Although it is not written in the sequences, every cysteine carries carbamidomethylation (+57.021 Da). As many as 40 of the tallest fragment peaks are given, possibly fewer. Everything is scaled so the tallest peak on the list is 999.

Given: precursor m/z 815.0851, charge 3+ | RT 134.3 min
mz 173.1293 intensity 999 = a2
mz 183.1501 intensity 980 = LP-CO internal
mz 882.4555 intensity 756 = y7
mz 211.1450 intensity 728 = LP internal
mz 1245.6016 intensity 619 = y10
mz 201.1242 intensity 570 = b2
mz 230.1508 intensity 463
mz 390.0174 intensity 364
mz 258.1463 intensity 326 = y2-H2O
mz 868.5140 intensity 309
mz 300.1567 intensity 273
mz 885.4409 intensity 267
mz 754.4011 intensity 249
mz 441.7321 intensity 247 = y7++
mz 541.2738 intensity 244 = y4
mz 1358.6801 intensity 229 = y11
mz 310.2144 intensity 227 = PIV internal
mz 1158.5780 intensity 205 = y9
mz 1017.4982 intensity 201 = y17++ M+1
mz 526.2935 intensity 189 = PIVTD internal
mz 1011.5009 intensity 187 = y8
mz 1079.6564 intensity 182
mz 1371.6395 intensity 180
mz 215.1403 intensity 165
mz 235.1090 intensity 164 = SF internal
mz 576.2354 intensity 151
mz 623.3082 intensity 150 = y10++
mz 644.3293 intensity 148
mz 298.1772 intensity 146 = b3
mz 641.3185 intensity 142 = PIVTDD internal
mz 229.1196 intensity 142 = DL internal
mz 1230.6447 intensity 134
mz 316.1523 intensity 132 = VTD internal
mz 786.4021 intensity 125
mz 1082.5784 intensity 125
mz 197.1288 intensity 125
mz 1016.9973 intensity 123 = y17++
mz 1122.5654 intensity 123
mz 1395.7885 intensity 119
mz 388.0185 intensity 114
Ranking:
  SLPIVTDDLMISFEPMLHQEK, probable, 90%
Modifications: none
Molecular formula: C109H175N25O34S2
Monoisotopic mass: 2442.2175 Da
Precursor error: +6.5 ppm
Intensity explained: 68%
Cleavages seen: 9 of 20
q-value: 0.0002
Protein: procollagen-proline 3-dioxygenase (NEMVEDRAFT_v1g182009, A7RU51)
Position in protein: 10-30
Measured neutral mass: 2442.233 Da
Residues whose order the peaks leave open: S1-L2, V5-M10, P15-L17, H18-K21

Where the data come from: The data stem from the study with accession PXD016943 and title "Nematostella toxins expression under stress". The specimen is from Nematostella vectensis. Recorded for this sample: material: whole polyps (3 females pooled); strain: North Carolina population; treatment: control (20 °C, normal conditions). The proteins had been digested by trypsin. Instrument: Q Exactive, HCD.